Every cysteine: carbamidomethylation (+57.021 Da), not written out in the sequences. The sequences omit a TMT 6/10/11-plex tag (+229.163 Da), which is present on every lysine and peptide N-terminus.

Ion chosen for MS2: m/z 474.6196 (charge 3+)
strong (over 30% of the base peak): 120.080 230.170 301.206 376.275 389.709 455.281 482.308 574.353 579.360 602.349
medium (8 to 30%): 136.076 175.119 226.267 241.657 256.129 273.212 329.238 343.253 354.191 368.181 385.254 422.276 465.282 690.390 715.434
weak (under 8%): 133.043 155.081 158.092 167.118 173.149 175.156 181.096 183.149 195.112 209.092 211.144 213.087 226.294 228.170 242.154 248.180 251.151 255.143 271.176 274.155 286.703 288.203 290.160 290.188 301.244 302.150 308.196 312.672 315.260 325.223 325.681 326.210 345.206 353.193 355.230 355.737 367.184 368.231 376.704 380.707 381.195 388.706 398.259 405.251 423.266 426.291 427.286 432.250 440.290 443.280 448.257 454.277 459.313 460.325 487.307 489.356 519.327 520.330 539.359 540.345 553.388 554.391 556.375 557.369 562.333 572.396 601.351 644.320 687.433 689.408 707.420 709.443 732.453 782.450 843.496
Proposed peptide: APGFLQPPPLR
P(correct): 99%
Modifications: only the fixed ones
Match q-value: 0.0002
From protein: Polyadenylate-binding protein-interacting protein 1 (PAIP1, Q9H074)
Location: 50-60
Taxon: Homo sapiens
Precursor neutral mass: 1420.837 Da
Order not fixed by the main ion series: none
Assigned peaks: 120.080 Imm-F; 155.081 internal PG; 158.092 y1-NH3; 167.118 internal PP-CO; 175.119 y1; 183.149 internal PL-CO; 195.112 internal PP; 211.144 internal PL; 230.170 cleaved tag; 241.657 y4 2+; 271.176 y2-NH3; 273.212 a1; 288.203 y2; 301.206 b1; 302.150 internal PGF; 308.196 internal PPL; 368.231 y3-NH3; 385.254 y3; 398.259 b2; 405.251 internal PPPL; 427.286 a3; 455.281 b3; 465.282 y4-NH3; 482.308 y4; 562.333 y5-NH3; 574.353 a4; 579.360 y5; 602.349 b4; 687.433 a5; 690.390 y6-NH3; 707.420 y6; 715.434 b5; 843.496 b6

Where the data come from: Taxon: Homo sapiens. Recorded for this sample: strain: SaOS-2; material: osteosarcoma cells; tmt mix: MST4 overexpression and empty vector control, three replicates each. The proteins had been digested by trypsin. MS instrument: Orbitrap Fusion | fragmentation: HCD.